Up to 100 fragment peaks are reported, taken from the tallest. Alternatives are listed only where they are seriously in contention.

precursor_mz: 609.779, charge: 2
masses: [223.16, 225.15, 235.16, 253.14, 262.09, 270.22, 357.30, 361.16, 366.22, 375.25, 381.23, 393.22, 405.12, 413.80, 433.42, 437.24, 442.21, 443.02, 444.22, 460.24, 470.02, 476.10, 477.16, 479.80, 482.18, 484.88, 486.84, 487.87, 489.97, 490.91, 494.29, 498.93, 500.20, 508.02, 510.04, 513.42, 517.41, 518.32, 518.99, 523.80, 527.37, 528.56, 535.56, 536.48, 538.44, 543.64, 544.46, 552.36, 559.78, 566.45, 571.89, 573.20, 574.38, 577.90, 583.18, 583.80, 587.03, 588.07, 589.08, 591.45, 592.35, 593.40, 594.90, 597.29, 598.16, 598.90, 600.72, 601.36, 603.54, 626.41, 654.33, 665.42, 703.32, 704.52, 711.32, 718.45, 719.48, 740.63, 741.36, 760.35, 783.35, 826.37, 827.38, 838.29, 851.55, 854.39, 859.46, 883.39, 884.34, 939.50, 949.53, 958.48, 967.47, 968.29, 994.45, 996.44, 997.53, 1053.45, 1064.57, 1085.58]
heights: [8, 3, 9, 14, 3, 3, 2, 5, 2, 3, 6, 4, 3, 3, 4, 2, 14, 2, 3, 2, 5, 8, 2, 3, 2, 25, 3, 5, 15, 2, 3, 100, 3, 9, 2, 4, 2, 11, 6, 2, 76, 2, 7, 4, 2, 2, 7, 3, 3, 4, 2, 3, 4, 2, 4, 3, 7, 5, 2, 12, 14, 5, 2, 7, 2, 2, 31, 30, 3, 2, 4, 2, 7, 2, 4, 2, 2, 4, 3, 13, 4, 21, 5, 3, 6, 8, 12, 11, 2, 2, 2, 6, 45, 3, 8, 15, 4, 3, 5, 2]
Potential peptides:
1) SHRTDNDGLGF	0.99
Chemical formula: C50H75N17O19
Matched intensity: 43%
Bonds covered: 9 of 10
Observed mass: 1217.543 Da
Peaks accounted for: 223.16 (y2), 225.15 (b2), 375.25 (y4-H2O), 381.23 (b3), 393.22 (y4), 442.21 (b8^2+), 482.18 (b4), 498.93 (b9^2+), 527.37 (b10^2+), 597.29 (b5), 598.16 (b5 M+1), 600.72 (p-H2O^2+), 711.32 (b6), 826.37 (b7), 827.38 (b7 M+1), 838.29 (y8), 883.39 (b8), 884.34 (b8 M+1), 994.45 (y9), 996.44 (b9), 997.53 (b9 M+1), 1053.45 (b10)

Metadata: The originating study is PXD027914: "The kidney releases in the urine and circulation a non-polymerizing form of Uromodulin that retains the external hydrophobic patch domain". The sample comes from Homo sapiens. Recorded for this sample: method: Orbitrap Fusion Lumos, chymotrypsin digest, CID. Digestion was done with chymotrypsin. Method used for fragmentation: CID. Fragment tolerance: 0.5 m/z.